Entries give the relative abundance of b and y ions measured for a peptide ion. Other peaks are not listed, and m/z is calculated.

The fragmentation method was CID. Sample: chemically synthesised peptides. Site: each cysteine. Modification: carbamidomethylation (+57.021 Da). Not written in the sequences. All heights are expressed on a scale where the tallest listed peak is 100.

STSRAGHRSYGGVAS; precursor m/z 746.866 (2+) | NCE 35
[349.17,3%](b7(2+)) [390.20,2%](y5) [427.22,2%](b8(2+)) [432.22,10%](b4) [495.74,1%](y10(2+))
[503.26,5%](b5) [531.26,2%](y11(2+)) [552.27,6%](b10(2+)) [553.26,2%](y6) [560.28,5%](b6)
[580.78,6%](b11(2+)) [609.29,14%](b12(2+)) [609.31,14%](y12(2+)) [640.29,1%](y7) [652.83,14%](y13(2+))
[658.83,16%](b13(2+)) [694.34,100%](b14(2+)) [697.34,16%](b7) [703.35,60%](y14(2+)) [796.39,9%](y8)
[853.44,5%](b8) [933.45,4%](y9) [990.48,12%](y10) [1061.51,27%](y11)

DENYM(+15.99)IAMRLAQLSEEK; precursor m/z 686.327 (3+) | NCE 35
[203.10,1%](y3(2+)) [245.08,8%](b2) [246.62,1%](y4(2+)) [276.16,3%](y2) [359.12,6%](b3)
[367.19,1%](y6(2+)) [402.71,1%](y7(2+)) [405.20,5%](y3) [459.25,1%](y8(2+)) [492.23,19%](y4)
[522.18,7%](b4) [537.30,13%](y9(2+)) [570.74,30%](b9(2+)) [602.82,15%](y10(2+)) [605.31,25%](y5)
[627.29,20%](b10(2+)) [638.34,29%](y11(2+)) [662.80,22%](b11(2+)) [669.22,14%](b5) [694.88,8%](y12(2+))
[726.83,17%](b12(2+)) [733.37,29%](y6) [768.40,27%](y13(2+)) [782.30,3%](b6) [783.38,20%](b13(2+))
[804.41,16%](y7) [826.89,11%](b14(2+)) [849.93,40%](y14(2+)) [853.34,3%](b7) [891.41,1%](b15(2+))
[906.95,100%](y15(2+)) [917.49,3%](y8) [955.93,6%](b16(2+)) [971.47,1%](y16(2+)) [984.38,2%](b8)
[1073.59,1%](y9) [1140.48,1%](b9) [1204.64,1%](y10) [1253.57,1%](b10) [1275.67,1%](y11)
[1324.60,2%](b11)

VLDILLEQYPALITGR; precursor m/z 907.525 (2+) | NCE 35
[328.19,4%](b3) [333.19,18%](y3) [441.27,6%](b4) [446.27,18%](y4) [554.35,15%](b5)
[559.36,6%](y5) [574.31,1%](y10(2+)) [630.39,4%](y6) [667.44,16%](b6) [687.39,2%](y12(2+))
[727.45,100%](y7) [743.94,2%](y13(2+)) [796.48,21%](b7) [801.45,1%](y14(2+)) [857.99,1%](y15(2+))
[890.51,63%](y8) [924.54,15%](b8) [1018.57,39%](y9) [1087.60,65%](b9) [1147.61,42%](y10)
[1184.66,2%](b10) [1255.69,4%](b11) [1260.69,24%](y11) [1368.78,15%](b12) [1373.78,7%](y12)
[1481.86,24%](b13) [1486.86,1%](y13) [1582.91,4%](b14) [1601.89,1%](y14) [1639.93,1%](b15)

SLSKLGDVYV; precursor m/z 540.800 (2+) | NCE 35
[201.12,21%](b2) [265.17,1%](b5(2+)) [281.15,44%](y2) [288.16,5%](b3) [351.20,1%](b7(2+))
[380.22,6%](y3) [397.23,1%](y7(2+)) [400.73,2%](b8(2+)) [416.25,12%](b4) [440.74,6%](y8(2+))
[482.26,66%](b9(2+)) [495.24,9%](y4) [497.28,3%](y9(2+)) [529.33,10%](b5) [552.27,3%](y5)
[586.36,12%](b6) [665.35,8%](y6) [701.38,12%](b7) [793.45,6%](y7) [800.45,83%](b8)
[880.48,100%](y8) [963.51,36%](b9) [993.56,1%](y9)

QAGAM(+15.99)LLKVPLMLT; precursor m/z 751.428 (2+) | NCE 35
[233.15,4%](y2) [257.12,1%](b3) [328.16,1%](b4) [364.19,4%](y3) [401.25,1%](y7(2+))
[415.23,2%](b8(2+)) [464.77,2%](b9(2+)) [475.20,4%](b5) [477.27,1%](y4) [513.29,3%](b10(2+))
[514.33,1%](y9(2+)) [574.33,100%](y5) [588.28,11%](b6) [623.37,5%](y11(2+)) [635.36,77%](b12(2+))
[673.40,25%](y6) [687.40,5%](y13(2+)) [691.90,98%](b13(2+)) [701.37,52%](b7) [801.49,27%](y7)
[829.46,14%](b8) [914.57,14%](y8) [928.53,85%](b9) [1025.58,4%](b10) [1027.66,8%](y9)
[1138.67,12%](b11) [1174.69,5%](y10) [1245.73,2%](y11) [1269.71,10%](b12) [1302.75,5%](y12)
[1373.79,1%](y13) [1382.79,1%](b13)